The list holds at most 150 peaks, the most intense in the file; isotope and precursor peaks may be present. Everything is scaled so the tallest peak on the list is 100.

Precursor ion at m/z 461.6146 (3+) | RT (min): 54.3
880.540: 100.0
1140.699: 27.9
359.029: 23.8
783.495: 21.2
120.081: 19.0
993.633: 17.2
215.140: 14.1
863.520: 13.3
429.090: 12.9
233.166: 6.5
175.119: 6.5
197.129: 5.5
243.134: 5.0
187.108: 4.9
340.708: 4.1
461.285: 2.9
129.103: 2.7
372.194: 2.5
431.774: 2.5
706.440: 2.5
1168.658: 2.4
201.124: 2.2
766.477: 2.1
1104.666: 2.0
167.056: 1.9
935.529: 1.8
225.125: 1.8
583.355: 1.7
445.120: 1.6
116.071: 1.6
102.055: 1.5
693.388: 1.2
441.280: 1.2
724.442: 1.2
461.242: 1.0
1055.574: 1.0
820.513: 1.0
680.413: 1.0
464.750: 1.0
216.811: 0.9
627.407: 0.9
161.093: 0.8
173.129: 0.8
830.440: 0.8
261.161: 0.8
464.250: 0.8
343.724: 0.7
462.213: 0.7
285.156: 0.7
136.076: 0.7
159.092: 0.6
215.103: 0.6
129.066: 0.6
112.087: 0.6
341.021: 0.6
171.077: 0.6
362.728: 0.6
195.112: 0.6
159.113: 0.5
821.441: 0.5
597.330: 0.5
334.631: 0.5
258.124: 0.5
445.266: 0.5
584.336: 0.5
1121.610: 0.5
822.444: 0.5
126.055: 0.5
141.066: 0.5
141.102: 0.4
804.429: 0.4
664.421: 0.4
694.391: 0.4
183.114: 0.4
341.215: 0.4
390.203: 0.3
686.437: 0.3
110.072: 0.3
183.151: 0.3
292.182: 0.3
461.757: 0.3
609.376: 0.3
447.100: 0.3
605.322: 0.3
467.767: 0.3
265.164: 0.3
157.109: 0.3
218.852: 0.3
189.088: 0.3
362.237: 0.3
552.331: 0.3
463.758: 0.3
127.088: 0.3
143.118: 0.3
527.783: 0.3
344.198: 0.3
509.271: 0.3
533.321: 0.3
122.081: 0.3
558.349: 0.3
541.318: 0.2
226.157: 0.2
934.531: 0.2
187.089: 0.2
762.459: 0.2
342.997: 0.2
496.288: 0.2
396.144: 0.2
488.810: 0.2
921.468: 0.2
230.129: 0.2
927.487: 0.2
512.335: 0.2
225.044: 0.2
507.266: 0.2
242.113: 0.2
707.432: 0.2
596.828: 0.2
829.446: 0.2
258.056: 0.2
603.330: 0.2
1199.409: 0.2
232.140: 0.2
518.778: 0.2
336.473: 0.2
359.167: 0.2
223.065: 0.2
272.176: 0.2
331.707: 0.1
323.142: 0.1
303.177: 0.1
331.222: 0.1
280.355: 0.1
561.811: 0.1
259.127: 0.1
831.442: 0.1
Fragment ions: 102.055 (a1+), 112.087 (immonium R-NH3), 120.081 (immonium F), 157.109 (y1-H2O+), 175.119 (y1+), 195.112 (internal PP), 215.140 (a2+), 225.125 (b2-H2O+), 226.157 (internal PK), 233.166 (internal LF-CO), 243.134 (b2+), 261.161 (internal LF), 331.222 (y2+), 343.724 (y5++), 372.194 (b3-H2O+), 390.203 (b3+), 445.266 (y3+), 488.810 (y8-NH3++), 541.318 (y4-NH3+), 558.349 (y4+), 686.437 (y5+), 706.440 (internal PPKINR), 783.495 (y6+), 863.520 (y7-NH3+), 880.540 (y7+), 993.633 (y8+), 1140.699 (y9+)
Suggested sequence: ELFIPPKINRR
Posterior probability: 99%
Elemental formula: C64H107N19O15
Theoretical neutral mass: 1381.8194 Da
Bond coverage: 9 of 10
Protein's organism: Homo sapiens
Precursor neutral mass: 1381.822 Da
Order not shown by the fragments: E1-L2

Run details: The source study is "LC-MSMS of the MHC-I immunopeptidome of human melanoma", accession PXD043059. The sample was taken from Homo sapiens. Sample details: extract: MHC class I immunoprecipitated peptides. These are peptides measured without any protease digest. The data come from orbitrap.